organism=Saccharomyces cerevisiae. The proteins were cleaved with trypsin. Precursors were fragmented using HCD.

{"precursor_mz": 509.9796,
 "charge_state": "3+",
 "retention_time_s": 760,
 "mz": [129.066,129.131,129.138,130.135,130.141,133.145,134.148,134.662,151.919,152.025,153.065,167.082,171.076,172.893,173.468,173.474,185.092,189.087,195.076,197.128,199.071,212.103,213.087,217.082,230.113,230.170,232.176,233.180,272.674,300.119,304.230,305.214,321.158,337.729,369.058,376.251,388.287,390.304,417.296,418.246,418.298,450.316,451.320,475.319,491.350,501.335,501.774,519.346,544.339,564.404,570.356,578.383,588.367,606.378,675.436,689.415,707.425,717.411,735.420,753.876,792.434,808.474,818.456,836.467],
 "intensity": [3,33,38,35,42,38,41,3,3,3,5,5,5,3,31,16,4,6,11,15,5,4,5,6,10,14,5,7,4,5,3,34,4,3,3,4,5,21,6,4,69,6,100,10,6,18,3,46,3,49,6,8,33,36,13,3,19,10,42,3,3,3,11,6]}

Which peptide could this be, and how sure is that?
- [iTRAQ8plex]-LTSETQLK[iTRAQ8plex]	99%

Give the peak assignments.
int. TS-H2O at 171.076; int. TS at 189.087; int. SE-H2O at 199.071; int. TQ-H2O at 212.103; int. SE at 217.082; int. TQ at 230.113; whole tag at 305.214; a1+ at 390.304; b1+ at 418.298; y1+ at 451.320; a2+ at 491.350; b2-H2O+ at 501.335; b2+ at 519.346; y2+ at 564.404; a3+ at 578.383; b3-H2O+ at 588.367; b3+ at 606.378; y3-NH3+ at 675.436; a4+ at 707.425; b4-H2O+ at 717.411; b4+ at 735.420; a5+ at 808.474; b5-H2O+ at 818.456; b5+ at 836.467

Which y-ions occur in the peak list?
y1 and y2.

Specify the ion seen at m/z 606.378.
The ion b3+ accounts for m/z 606.378: the first 3 residues (LTS), charge 1+.

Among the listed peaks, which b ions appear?
b1, b2, b3, b4 and b5.

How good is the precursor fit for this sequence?
Calculated m/z: 509.9783; error: +2.6 ppm.